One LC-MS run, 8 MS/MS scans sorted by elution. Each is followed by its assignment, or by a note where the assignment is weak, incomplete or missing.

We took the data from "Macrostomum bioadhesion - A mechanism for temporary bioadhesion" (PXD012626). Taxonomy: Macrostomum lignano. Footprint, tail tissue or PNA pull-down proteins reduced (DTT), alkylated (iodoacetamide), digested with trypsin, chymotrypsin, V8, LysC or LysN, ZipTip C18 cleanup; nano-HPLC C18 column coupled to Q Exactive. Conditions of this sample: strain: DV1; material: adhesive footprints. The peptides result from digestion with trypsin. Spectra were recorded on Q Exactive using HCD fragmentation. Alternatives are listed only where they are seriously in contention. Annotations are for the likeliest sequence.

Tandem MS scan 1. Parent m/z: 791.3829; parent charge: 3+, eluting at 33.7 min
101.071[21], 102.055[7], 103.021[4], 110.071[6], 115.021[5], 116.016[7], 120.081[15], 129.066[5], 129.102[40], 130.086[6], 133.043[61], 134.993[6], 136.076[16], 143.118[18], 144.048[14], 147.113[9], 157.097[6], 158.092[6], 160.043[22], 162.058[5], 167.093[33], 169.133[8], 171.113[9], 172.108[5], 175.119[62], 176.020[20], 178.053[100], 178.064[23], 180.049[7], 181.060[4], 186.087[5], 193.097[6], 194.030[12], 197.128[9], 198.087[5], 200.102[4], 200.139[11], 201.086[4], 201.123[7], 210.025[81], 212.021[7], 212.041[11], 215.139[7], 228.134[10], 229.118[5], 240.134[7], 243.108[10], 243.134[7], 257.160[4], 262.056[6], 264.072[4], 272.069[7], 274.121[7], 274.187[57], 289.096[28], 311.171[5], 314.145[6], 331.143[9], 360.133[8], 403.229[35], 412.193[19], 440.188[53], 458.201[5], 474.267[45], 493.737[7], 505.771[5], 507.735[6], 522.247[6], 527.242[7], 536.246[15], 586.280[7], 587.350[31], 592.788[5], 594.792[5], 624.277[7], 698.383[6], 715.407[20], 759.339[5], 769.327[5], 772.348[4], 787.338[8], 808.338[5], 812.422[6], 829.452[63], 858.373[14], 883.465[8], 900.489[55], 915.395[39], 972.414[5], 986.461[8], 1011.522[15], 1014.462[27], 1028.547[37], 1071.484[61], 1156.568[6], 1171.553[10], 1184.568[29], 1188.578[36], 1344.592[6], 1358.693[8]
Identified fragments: 175.119 -> y1 +R, 274.187 -> y2 +V, 403.229 -> y3 +E, 474.267 -> y4 +A, 587.350 -> y5 +L, 715.407 -> y6 +Q, 829.452 -> y7 +N, 900.489 -> y8 +A, 1028.547 -> y9 +Q, 1188.578 -> y10 +C[Carbamidomethyl], 594.792 -> y10²⁺, 1358.693 -> y12 +GL, 440.188 -> b4, 624.277 -> b6 +PS, 787.338 -> b7 +Y, 858.373 -> b8 +A, 915.395 -> b9 +G, 458.201 -> b9²⁺, 1014.462 -> b10 +V, 507.735 -> b10²⁺, 1071.484 -> b11 +G, 536.246 -> b11²⁺, 1184.568 -> b12 +L, 592.788 -> b12²⁺, 1344.592 -> b13 +C[Carbamidomethyl], 772.348 -> b15²⁺ +QA, 158.092 -> y1-NH3, 257.160 -> y2-NH3, 698.383 -> y6-NH3, 812.422 -> y7-NH3, 883.465 -> y8-NH3, 1011.522 -> y9-NH3, 505.771 -> y9-H2O²⁺, 1171.553 -> y10-NH3, 586.280 -> y10-NH3²⁺, 769.327 -> b7-H2O, 527.242 -> b11-H2O²⁺, 412.193 -> a4, 759.339 -> a7, 986.461 -> a10, 1156.568 -> a12, 129.066 -> int AG, 129.102 -> int GV-CO, 143.118 -> int GL-CO, 157.097 -> int GV, 171.113 -> int GL, 172.108 -> int QA-CO, 186.087 -> int AN, 200.102 -> int QA, 201.086 -> int AE, 201.123 -> int EV-CO, 228.134 -> int AGV, 229.118 -> int EV, 243.108 -> int NQ, 274.121 -> int LC[Carbamidomethyl], 289.096 -> int C[Carbamidomethyl]Q, 314.145 -> int QAN, 331.143 -> int GLC[Carbamidomethyl], 360.133 -> int C[Carbamidomethyl]QA, 101.071 -> immonium Q, 102.055 -> immonium E, 110.071 -> immonium H, 133.043 -> immonium C(cam), 136.076 -> immonium Y
Proposed sequence: SSAH[Carbamidomethyl]PSYAGVGLC[Carbamidomethyl]QANQLAEVR (confidence 55%); alternatively [Carbamidomethyl]-SSAHPSYAGVGLC[Carbamidomethyl]QANQLAEVR (confidence 10%)
The fragments leave the site open.

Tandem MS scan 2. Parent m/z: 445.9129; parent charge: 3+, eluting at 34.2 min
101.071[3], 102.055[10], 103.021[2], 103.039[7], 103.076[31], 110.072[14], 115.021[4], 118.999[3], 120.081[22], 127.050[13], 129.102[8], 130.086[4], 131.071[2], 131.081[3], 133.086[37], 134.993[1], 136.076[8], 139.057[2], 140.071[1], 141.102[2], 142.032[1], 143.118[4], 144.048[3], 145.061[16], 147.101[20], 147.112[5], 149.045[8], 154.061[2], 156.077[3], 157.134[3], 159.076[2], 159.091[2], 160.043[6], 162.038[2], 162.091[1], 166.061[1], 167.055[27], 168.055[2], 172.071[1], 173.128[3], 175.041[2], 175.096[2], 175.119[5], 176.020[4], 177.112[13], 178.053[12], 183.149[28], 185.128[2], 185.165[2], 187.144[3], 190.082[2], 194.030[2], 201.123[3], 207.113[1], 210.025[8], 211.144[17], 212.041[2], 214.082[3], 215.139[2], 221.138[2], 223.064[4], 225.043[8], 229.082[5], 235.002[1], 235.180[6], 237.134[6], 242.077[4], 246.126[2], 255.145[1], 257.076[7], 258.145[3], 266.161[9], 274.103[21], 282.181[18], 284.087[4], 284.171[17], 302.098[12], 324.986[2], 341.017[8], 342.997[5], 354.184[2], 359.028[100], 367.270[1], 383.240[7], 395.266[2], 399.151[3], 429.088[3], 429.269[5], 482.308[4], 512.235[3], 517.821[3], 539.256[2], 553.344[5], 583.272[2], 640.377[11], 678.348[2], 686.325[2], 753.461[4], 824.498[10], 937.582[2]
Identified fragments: 147.112 -> y1 +K, 284.171 -> y2 +H, 383.240 -> y3 +V, 482.308 -> y4 +V, 553.344 -> y5 +A, 640.377 -> y6 +S, 753.461 -> y7 +L, 824.498 -> y8 +A, 937.582 -> y9 +L, 517.821 -> y10²⁺ +P, 302.098 -> b2 +[Carbamidomethyl]-DE, 399.151 -> b3 +P, 512.235 -> b4 +L, 583.272 -> b5 +A, 129.102 -> y1-H2O, 130.086 -> y1-NH3, 266.161 -> y2-H2O, 284.087 -> b2-H2O, 678.348 -> b6-H2O, 145.061 -> a1, 274.103 -> a2, 258.145 -> int SAV, 282.181 -> int PLA, 395.266 -> int PLAL, 102.055 -> immonium E, 110.072 -> immonium H
Proposed sequence: [Carbamidomethyl]-DEPLALSAVVHK (confidence 50%); alternatively DE[Carbamidomethyl]PLALSAVVHK (confidence 15%); alternatively D[Carbamidomethyl]EPLALSAVVHK (confidence 10%)
The fragments leave the site open.

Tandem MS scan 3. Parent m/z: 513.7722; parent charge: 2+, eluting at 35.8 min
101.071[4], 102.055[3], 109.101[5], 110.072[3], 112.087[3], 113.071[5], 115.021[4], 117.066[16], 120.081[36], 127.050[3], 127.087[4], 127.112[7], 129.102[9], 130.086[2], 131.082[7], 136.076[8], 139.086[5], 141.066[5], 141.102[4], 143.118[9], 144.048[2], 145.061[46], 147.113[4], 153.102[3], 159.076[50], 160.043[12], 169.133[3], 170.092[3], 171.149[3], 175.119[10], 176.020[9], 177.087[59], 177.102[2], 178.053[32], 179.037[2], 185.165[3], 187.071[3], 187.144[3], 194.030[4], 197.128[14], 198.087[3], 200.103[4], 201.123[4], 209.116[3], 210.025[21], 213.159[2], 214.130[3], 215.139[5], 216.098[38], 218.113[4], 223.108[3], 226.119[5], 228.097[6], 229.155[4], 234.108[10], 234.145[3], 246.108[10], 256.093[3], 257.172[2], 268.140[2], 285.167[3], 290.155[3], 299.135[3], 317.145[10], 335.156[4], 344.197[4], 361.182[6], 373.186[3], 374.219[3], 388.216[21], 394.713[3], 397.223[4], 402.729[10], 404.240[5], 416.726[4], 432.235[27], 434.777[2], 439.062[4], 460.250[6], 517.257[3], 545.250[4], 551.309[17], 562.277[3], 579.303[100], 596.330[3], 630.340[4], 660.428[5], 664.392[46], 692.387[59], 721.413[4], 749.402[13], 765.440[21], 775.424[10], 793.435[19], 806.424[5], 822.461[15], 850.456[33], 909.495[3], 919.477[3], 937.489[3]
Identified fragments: 177.087 -> y2 +SA, 234.108 -> y3 +G, 335.156 -> y4 +T, 214.130 -> b1 +[Carbamidomethyl]-R, 285.167 -> b2 +A, 432.235 -> b3 +F, 579.303 -> b4 +F, 290.155 -> b4²⁺, 692.387 -> b5 +L, 793.435 -> b6 +T, 397.223 -> b6²⁺, 850.456 -> b7 +G, 937.489 -> b8 +S, 159.076 -> y2-H2O, 216.098 -> y3-H2O, 317.145 -> y4-H2O, 268.140 -> b2-NH3, 562.277 -> b4-NH3, 775.424 -> b6-H2O, 388.216 -> b6-H2O²⁺, 416.726 -> b7-H2O²⁺, 919.477 -> b8-H2O, 257.172 -> a2, 404.240 -> a3, 551.309 -> a4, 664.392 -> a5, 765.440 -> a6, 822.461 -> a7, 909.495 -> a8, 117.066 -> int GS-CO, 127.050 -> int GS-H2O, 145.061 -> int GS, 187.144 -> int LT-CO, 197.128 -> int LT-H2O, 215.139 -> int LT, 228.097 -> int TGS-H2O, 246.108 -> int TGS, 112.087 -> immonium R-NH3, 120.081 -> immonium F
Proposed sequence: [Carbamidomethyl]-RAFFLTGSA (confidence 85%)
Molecular formula: C47H71N13O13
Precursor mass error: +0.4 ppm
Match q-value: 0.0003
Order not fixed by the main ion series: none

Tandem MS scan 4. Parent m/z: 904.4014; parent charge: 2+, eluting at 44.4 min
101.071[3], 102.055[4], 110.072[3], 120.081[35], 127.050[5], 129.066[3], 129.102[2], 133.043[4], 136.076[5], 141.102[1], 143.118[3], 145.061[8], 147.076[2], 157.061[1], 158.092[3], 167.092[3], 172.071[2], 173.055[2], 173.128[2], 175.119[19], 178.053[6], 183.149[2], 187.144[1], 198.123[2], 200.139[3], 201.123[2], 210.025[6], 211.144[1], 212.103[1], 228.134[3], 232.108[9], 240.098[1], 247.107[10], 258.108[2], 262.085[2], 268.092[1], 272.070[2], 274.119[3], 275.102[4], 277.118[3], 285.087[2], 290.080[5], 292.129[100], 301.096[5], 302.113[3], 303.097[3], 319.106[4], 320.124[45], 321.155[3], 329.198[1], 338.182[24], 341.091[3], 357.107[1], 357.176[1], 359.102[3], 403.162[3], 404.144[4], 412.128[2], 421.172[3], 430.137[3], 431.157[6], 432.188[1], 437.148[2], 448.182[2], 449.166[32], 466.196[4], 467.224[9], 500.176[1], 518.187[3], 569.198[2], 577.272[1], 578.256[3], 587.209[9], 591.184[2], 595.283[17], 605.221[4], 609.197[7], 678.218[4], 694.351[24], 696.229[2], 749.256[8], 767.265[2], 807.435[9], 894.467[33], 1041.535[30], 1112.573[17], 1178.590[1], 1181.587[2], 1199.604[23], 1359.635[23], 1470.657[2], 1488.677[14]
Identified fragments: 175.119 -> y1 +R, 338.182 -> y2 +Y, 467.224 -> y3 +E, 595.283 -> y4 +Q, 694.351 -> y5 +V, 807.435 -> y6 +I, 894.467 -> y7 +S, 1041.535 -> y8 +F, 1112.573 -> y9 +A, 1199.604 -> y10 +S, 1359.635 -> y11 +C[Carbamidomethyl], 1488.677 -> y12 +E, 173.055 -> b1 +[Carbamidomethyl]-D, 320.124 -> b2 +F, 449.166 -> b3 +E, 609.197 -> b4 +C[Carbamidomethyl], 696.229 -> b5 +S, 767.265 -> b6 +A, 158.092 -> y1-NH3, 321.155 -> y2-NH3, 577.272 -> y4-H2O, 578.256 -> y4-NH3, 1181.587 -> y10-H2O, 1470.657 -> y12-H2O, 302.113 -> b2-H2O, 431.157 -> b3-H2O, 591.184 -> b4-H2O, 678.218 -> b5-H2O, 749.256 -> b6-H2O, 145.061 -> a1, 292.129 -> a2, 421.172 -> a3, 173.128 -> int SI-CO, 200.139 -> int VQ-CO, 201.123 -> int SI, 228.134 -> int VQ, 240.098 -> int QE-H2O, 258.108 -> int QE, 262.085 -> int EC[Carbamidomethyl]-CO, 272.070 -> int EC[Carbamidomethyl]-H2O, 277.118 -> int FE, 290.080 -> int EC[Carbamidomethyl], 301.096 -> int C[Carbamidomethyl]SA-H2O, 319.106 -> int C[Carbamidomethyl]SA, 357.176 -> int VQE, 437.148 -> int FEC[Carbamidomethyl], 101.071 -> immonium Q, 102.055 -> immonium E, 120.081 -> immonium F, 133.043 -> immonium C(cam), 136.076 -> immonium Y
Proposed sequence: [Carbamidomethyl]-DFEC[Carbamidomethyl]SAFSIVQEYR (confidence 75%); alternatively D[Carbamidomethyl]FEC[Carbamidomethyl]SAFSIVQEYR (confidence 10%)
The fragments leave the site open.

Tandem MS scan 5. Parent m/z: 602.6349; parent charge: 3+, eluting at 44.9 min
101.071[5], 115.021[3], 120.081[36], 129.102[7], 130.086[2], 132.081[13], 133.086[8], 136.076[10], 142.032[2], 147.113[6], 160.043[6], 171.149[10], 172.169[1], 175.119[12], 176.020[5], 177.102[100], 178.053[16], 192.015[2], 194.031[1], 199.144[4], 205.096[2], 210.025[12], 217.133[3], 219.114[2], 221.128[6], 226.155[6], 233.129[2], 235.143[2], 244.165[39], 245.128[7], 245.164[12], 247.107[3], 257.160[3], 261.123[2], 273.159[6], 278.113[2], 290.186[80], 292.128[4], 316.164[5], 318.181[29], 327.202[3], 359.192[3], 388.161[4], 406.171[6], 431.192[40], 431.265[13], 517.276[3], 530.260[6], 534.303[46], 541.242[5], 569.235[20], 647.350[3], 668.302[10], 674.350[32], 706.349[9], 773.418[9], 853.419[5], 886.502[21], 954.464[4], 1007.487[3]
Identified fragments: 175.119 -> y1 +R, 534.303 -> y4 +PYV, 706.349 -> y6 +GD, 853.419 -> y7 +F, 954.464 -> y8 +T, 205.096 -> b1 +[Carbamidomethyl]-F, 292.128 -> b2 +S, 406.171 -> b3 +N, 569.235 -> b4 +Y, 668.302 -> b5 +V, 257.160 -> y2-NH3, 517.276 -> y4-NH3, 316.164 -> y5-H2O²⁺, 1007.487 -> y9-H2O, 388.161 -> b3-H2O, 177.102 -> a1, 541.242 -> a4, 120.081 -> immonium F, 136.076 -> immonium Y
Proposed sequence: [Carbamidomethyl]-FSNYVIATFGDPYVR (confidence 90%)
Molecular formula: C85H120N20O24
Precursor mass error: +2.5 ppm
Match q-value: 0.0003
Order not fixed by the main ion series: I6-A7, G10-D11, P12-V14

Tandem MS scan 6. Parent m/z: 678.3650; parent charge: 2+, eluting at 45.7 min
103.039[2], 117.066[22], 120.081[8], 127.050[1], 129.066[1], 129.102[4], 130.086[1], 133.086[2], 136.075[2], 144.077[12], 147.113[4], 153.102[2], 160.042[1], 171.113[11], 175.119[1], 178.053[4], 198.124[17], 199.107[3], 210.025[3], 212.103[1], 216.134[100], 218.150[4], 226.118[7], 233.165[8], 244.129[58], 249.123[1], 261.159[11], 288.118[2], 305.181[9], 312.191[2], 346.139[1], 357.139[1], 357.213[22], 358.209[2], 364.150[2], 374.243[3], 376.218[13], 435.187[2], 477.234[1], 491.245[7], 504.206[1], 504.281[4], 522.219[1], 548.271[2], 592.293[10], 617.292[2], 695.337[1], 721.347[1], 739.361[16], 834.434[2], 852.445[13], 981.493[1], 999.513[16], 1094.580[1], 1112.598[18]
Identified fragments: 147.113 -> y1 +K, 218.150 -> y2 +A, 305.181 -> y3 +S, 376.218 -> y4 +A, 491.245 -> y5 +D, 592.293 -> y6 +T, 739.361 -> y7 +F, 852.445 -> y8 +L, 999.513 -> y9 +F, 1112.598 -> y10 +L, 244.129 -> b2 +[Carbamidomethyl]-SV, 357.213 -> b3 +L, 504.281 -> b4 +F, 129.102 -> y1-H2O, 130.086 -> y1-NH3, 358.209 -> y4-H2O, 721.347 -> y7-H2O, 834.434 -> y8-H2O, 981.493 -> y9-H2O, 1094.580 -> y10-H2O, 226.118 -> b2-H2O, 117.066 -> a1, 216.134 -> a2, 233.165 -> int LF-CO, 249.123 -> int FT, 261.159 -> int LF, 288.118 -> int TDA, 346.139 -> int FTD-H2O, 364.150 -> int FTD, 374.243 -> int LFL, 435.187 -> int FTDA, 477.234 -> int LFTD, 120.081 -> immonium F
Proposed sequence: [Carbamidomethyl]-SVLFLFTDASAK (confidence 70%)

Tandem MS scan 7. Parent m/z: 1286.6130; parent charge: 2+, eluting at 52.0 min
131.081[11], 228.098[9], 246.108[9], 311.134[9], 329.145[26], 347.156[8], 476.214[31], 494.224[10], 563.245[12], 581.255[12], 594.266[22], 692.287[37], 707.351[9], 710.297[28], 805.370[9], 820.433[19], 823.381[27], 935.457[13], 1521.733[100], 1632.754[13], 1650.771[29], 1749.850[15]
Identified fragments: 594.266 -> y5, 707.351 -> y6 +I, 820.433 -> y7 +I, 935.457 -> y8 +D, 1521.733 -> y13, 1650.771 -> y14 +E, 1749.850 -> y15 +V, 246.108 -> b2 +[Carbamidomethyl]-TS, 347.156 -> b3 +T, 494.224 -> b4 +F, 581.255 -> b5 +S, 710.297 -> b6 +E, 823.381 -> b7 +L, 1632.754 -> y14-H2O, 228.098 -> b2-H2O, 329.145 -> b3-H2O, 476.214 -> b4-H2O, 563.245 -> b5-H2O, 692.287 -> b6-H2O, 805.370 -> b7-H2O, 131.081 -> a1
Proposed sequence: [Carbamidomethyl]-TSTFSELVEPQFVDDIISATC[Carbamidomethyl]R (confidence 75%)

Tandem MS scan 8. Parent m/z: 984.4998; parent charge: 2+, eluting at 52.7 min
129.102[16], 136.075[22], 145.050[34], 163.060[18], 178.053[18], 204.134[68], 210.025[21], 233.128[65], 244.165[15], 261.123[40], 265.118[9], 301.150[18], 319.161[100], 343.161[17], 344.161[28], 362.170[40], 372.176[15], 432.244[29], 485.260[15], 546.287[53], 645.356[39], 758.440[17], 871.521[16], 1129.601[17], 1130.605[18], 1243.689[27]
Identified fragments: 204.134 -> y2 +GK, 319.161 -> y3 +N[Deamidated], 432.244 -> y4 +I, 546.287 -> y5 +N, 645.356 -> y6 +V, 758.440 -> y7 +I, 871.521 -> y8 +L, 1129.601 -> y10 +EE, 129.102 -> y1-H2O, 301.150 -> y3-H2O, 233.128 -> int PY-CO, 261.123 -> int PY, 265.118 -> int YT, 343.161 -> int NIN[Deamidated], 344.161 -> int PYT-H2O, 362.170 -> int PYT, 372.176 -> int LEE, 485.260 -> int LEEL, 136.075 -> immonium Y, 1130.605 -> y10 iso1
Proposed sequence: GGSPYTYLEELIVNIN[Deamidated]GK (confidence 90%)
Molecular formula: C89H138N20O30
Precursor mass error: -1.9 ppm
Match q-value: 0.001
Order not fixed by the main ion series: G1-L8, G17-K18